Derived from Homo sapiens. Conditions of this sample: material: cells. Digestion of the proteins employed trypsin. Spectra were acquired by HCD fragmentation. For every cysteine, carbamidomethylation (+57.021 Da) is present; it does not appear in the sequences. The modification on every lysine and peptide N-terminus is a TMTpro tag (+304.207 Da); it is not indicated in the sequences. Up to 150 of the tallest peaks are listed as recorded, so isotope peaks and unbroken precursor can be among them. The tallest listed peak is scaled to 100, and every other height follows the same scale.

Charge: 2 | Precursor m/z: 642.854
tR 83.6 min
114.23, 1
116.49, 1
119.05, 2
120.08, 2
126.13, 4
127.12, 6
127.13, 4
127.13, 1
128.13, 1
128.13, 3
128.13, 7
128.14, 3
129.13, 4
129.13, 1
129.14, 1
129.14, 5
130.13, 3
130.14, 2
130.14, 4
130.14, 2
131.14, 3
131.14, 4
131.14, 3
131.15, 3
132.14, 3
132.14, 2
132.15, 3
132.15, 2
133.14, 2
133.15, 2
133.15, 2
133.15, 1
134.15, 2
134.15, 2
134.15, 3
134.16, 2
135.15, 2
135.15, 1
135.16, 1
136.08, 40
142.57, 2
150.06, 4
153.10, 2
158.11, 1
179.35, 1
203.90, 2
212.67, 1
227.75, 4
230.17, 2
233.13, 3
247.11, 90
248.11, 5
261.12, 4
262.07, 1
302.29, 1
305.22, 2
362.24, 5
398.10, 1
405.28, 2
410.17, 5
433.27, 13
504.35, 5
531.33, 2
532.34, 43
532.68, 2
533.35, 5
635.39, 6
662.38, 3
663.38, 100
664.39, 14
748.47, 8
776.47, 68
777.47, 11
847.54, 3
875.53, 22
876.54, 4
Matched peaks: 126.13 reporter ion, 127.12 reporter ion, 127.13 reporter ion, 127.13 reporter ion, 128.13 reporter ion, 128.13 reporter ion, 128.13 reporter ion, 128.14 reporter ion, 129.13 reporter ion, 129.13 reporter ion, 129.14 reporter ion, 129.14 reporter ion, 130.13 reporter ion, 130.14 reporter ion, 130.14 reporter ion, 130.14 reporter ion, 131.14 reporter ion, 131.14 reporter ion, 131.14 reporter ion, 131.15 reporter ion, 132.14 reporter ion, 132.14 reporter ion, 132.15 reporter ion, 132.15 reporter ion, 133.14 reporter ion, 133.15 reporter ion, 133.15 reporter ion, 133.15 reporter ion, 134.15 reporter ion, 134.15 reporter ion, 134.15 reporter ion, 134.16 reporter ion, 135.15 reporter ion, 135.15 reporter ion, 135.16 reporter ion, 136.08 immonium Y, 150.06 y1, 233.13 internal-YP-CO, 247.11 y2, 248.11 y2 isotope, 261.12 internal-YP, 305.22 whole tag, 362.24 b1, 405.28 a2, 410.17 y3, 433.27 b2, 504.35 a3, 532.34 b3, 533.35 b3 isotope, 635.39 a4, 663.38 b4, 664.39 b4 isotope, 748.47 a5, 776.47 b5, 777.47 b5 isotope, 847.54 a6, 875.53 b6, 876.54 b6 isotope
ID: GAVMIVYPM
Confidence: 99%
Also possible: none found
Modifications: only the fixed ones; Calculated mass: 1283.6942 Da; Matched intensity: 95%; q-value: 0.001; Protein: Cilia- and flagella-associated protein 298 (CFAP298, P57076); Residues: 148-156; Observed mass: 1283.693 Da; Peptide ends: one end was not made by the enzyme; Order taken from the database: none